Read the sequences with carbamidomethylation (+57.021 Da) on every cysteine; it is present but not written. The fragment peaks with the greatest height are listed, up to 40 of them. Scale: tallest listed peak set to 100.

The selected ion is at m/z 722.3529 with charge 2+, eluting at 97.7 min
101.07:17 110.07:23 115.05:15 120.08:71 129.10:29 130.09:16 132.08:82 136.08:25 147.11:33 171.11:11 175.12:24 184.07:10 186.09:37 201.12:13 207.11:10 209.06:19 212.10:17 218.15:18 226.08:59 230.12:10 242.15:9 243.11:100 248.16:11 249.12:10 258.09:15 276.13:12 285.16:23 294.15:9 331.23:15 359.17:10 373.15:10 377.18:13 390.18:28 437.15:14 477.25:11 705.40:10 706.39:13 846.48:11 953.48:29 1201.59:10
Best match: NQFTP[Oxidation]CYSVLAK
ID confidence: medium
Observed mass: 1442.691 Da
Ions assigned:
101.07 17 imm. Q
110.07 23 ?
115.05 15 ?
120.08 71 imm. F
129.10 29 y1-H2O
130.09 16 y1-NH3
132.08 82 ?
136.08 25 imm. Y
147.11 33 y1
171.11 11 ?
175.12 24 ?
184.07 10 ?
186.09 37 ?
201.12 13 y2-NH3
207.11 10 ?
209.06 19 ?
212.10 17 ?
218.15 18 y2
226.08 59 b2-NH3
230.12 10 ?
242.15 9 ?
243.11 100 b2
248.16 11 ?
249.12 10 int. FT
258.09 15 ?
276.13 12 int. QF
285.16 23 ?
294.15 9 ?
331.23 15 y3
359.17 10 int. QFT-H2O
373.15 10 b3-NH3
377.18 13 int. QFT
390.18 28 b3
437.15 14 int. P[Oxidation]CY
477.25 11 y8++
705.40 10 ?
706.39 13 ?
846.48 11 ?
953.48 29 y8
1201.59 10 y10

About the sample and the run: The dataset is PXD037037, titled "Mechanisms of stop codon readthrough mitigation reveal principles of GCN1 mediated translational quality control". Species listed for the study: Caenorhabditis elegans and Homo sapiens. The peptides result from digestion with trypsin. MS/MS on Q Exactive HF, fragmentation by HCD.